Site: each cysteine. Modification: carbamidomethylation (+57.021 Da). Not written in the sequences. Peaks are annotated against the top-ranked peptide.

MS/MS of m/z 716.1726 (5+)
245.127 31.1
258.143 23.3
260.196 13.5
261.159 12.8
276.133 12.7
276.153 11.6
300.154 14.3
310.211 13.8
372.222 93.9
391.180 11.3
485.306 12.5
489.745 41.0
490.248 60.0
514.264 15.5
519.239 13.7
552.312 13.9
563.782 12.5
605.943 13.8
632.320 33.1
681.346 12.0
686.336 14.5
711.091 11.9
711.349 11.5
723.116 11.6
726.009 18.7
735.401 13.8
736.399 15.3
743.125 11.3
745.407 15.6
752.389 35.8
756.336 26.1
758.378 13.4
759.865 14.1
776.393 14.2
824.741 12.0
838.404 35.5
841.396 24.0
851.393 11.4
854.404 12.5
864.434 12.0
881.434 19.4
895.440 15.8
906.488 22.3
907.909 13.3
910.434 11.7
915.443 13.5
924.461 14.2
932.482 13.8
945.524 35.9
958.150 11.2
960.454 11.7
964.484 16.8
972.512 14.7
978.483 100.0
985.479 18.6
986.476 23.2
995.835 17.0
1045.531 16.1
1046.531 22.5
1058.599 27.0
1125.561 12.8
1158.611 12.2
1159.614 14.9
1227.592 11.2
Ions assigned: y2 276.153; y3 391.180; y4 519.239; y5 632.320; y6 745.407; y8 945.524; y9 1058.599; y27³⁺ 995.835; y2-H2O 258.143
Peptide: VMTIFPHTAGNNHTLLSFDHGDIISLLIQDEK
Chance of being right: 90%
Mods: none
Elemental formula: C160H250N42O49S
Calculated monoisotopic mass: 3575.8083 Da
Mass error: +5.1 ppm
Backbone bonds with an ion: 8 of 31
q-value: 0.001
Measured neutral mass: 3575.827 Da
Order not fixed by the main ion series: V1-F5, P6-I23, S25-L26, E31-K32

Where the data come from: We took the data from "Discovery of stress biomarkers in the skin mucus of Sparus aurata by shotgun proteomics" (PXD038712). Sample source (organism): Sparus aurata. Recorded for this sample: material: skin mucus; treatment: hypoxia. Digest: trypsin. Analysis was carried out on Q Exactive.